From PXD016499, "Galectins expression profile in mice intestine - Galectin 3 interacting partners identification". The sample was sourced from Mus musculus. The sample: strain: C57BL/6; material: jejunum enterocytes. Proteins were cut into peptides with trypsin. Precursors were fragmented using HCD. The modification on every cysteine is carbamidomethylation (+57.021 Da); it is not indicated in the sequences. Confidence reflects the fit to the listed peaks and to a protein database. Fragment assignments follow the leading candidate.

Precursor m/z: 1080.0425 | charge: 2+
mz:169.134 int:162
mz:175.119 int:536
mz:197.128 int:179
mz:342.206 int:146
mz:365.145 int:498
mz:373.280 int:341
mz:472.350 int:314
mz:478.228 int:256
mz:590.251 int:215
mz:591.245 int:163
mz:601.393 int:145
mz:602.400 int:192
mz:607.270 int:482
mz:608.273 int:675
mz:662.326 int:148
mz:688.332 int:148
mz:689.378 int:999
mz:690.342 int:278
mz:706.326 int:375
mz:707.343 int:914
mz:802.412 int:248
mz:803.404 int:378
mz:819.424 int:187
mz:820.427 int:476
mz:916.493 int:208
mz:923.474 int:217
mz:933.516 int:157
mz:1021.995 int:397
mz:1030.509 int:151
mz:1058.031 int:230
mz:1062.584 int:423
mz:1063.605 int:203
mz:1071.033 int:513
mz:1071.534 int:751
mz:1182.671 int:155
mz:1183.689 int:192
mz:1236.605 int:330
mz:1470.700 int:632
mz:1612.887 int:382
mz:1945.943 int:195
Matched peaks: 175.12: y1, 689.38: y5, 1236.61: y10, 1030.51: y16²⁺, 197.13: b2, 923.47: b7, 1470.70: b12, 688.33: y11-NH3²⁺, 1945.94: y15-NH3, 1022.00: y16-NH3²⁺, 169.13: a2, 1071.03: parent-H2O²⁺, 1071.53: parent-NH3²⁺
Interpretation: VPPFYYRPTFSDCQLLR (prob. 0.90)
Mods: only the fixed ones
Calculated monoisotopic mass: 2158.0670 Da
Error: +1.6 ppm
Matched intensity: 38%
Bond coverage: 5 of 16
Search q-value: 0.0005
Protein: ArfGAP with dual PH domains 1 (Adap1, E9PY16)
Organism: Mus musculus
Precursor neutral mass: 2158.070 Da
Order not shown by the fragments: P3-R7, P8-D12, C13-L16